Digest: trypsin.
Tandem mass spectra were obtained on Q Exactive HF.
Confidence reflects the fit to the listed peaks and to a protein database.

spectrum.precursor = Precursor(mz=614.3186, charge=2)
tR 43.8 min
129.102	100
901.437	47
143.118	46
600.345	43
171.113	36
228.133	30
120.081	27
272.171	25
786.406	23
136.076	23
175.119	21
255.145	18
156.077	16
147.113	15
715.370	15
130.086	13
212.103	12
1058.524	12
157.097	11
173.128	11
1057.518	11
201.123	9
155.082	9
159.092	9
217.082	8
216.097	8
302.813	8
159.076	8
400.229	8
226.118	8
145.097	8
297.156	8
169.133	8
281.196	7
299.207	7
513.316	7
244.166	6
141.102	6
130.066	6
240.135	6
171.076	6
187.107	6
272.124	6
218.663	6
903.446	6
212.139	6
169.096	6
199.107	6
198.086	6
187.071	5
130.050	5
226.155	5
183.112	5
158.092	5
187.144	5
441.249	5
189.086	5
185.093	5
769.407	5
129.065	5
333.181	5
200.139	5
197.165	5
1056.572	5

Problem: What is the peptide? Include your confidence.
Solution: GLGVDADSLQPR
Assignment confidence: 0.99

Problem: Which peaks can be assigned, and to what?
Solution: 129.102 int(GV-28) | 901.437 y8 | 143.118 a2 | 600.345 y5 | 171.113 b2 | 228.133 b3 | 272.171 y2 | 786.406 y7 | 175.119 y1 | 255.145 y2-17 | 715.370 y6 | 1058.524 y10+i | 157.097 int(GV) | 173.128 int(SL-28) | 1057.518 y10 | 201.123 int(SL) | 159.076 int(DA-28) | 400.229 y3 | 226.118 int(QP) | 513.316 y4 | 272.124 int(GVD) | 187.071 int(DA) | 183.112 int(SL-18) | 158.092 y1-17 | 200.139 a3

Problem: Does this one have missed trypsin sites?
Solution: The peptide contains none.

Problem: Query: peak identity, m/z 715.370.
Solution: The ion y6 gives the peak at m/z 715.370; it corresponds to the last 6 residues (DSLQPR), charge 1+.

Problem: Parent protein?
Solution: RuvB-like helicase 2 (rvb2, Q4WKH9, Aspergillus fumigatus), residues 28 to 39 (other genes whose proteins hold it: 4).